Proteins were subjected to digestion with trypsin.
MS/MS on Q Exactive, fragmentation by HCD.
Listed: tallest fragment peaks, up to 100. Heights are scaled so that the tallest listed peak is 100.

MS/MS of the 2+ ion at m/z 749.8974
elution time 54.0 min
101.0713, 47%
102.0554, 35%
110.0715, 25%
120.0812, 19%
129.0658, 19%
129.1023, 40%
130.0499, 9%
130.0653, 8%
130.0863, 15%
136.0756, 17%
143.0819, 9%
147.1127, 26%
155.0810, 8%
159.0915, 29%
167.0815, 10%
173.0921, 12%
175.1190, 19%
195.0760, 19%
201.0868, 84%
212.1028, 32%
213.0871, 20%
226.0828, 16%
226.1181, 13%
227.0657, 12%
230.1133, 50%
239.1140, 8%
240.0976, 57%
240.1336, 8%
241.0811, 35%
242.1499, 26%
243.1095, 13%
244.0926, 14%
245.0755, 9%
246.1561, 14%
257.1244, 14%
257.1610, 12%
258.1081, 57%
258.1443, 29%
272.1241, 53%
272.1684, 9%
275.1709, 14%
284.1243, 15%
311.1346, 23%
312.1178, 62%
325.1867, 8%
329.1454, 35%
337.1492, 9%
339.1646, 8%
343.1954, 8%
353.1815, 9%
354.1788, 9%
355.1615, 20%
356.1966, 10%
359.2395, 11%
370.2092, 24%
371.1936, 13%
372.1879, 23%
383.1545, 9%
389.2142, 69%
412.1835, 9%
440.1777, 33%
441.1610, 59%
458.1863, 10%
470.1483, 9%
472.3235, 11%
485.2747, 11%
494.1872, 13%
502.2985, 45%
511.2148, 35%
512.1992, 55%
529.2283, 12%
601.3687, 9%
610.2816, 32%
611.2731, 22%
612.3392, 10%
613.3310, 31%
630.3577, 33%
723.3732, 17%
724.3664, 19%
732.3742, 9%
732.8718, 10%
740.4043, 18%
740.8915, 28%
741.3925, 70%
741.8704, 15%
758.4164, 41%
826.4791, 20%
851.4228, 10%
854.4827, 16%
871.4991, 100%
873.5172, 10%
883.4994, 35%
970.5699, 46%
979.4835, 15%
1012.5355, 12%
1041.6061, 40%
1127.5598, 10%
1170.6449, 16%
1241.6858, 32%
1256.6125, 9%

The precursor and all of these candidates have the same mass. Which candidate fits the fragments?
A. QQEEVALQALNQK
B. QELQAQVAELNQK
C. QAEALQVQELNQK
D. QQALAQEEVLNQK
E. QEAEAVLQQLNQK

Chosen: E (QEAEAVLQQLNQK). Matches (b and y ions) = 5 for A, 7 for B, 7 for C, 6 for D and 15 for E.

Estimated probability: 0.99
Explained peaks:
y1	147.1127
y2	275.1709
y3	389.2142
y4	502.2985
y5	630.3577
y6	758.4164
y7	871.4991
y8	970.5699
y9	1041.6061
y10	1170.6449
y11	1241.6858
b2	258.1081
b3	329.1454
b4	458.1863
b5	529.2283
y1-H2O	129.1023
y1-NH3	130.0863
y2-H2O	257.1610
y2-NH3	258.1443
y3-NH3	372.1879
y4-NH3	485.2747
y5-NH3	613.3310
y11-H2O^2	612.3392
b2-H2O	240.0976
b2-NH3	241.0811
b3-H2O	311.1346
b3-NH3	312.1178
b4-H2O	440.1777
b4-NH3	441.1610
b5-H2O	511.2148
b5-NH3	512.1992
b6-H2O	610.2816
b6-NH3	611.2731
b7-H2O	723.3732
b8-H2O	851.4228
b9-H2O	979.4835
a1	101.0713
a2	230.1133
prec-H2O^2	740.8915
EA-CO internal	173.0921
EA internal	201.0868
LQ internal	242.1499
NQ internal	243.1095
QQ internal	257.1244
AEA internal	272.1241
LQQ internal	370.2092
AEAV internal	371.1936
immonium E	102.0554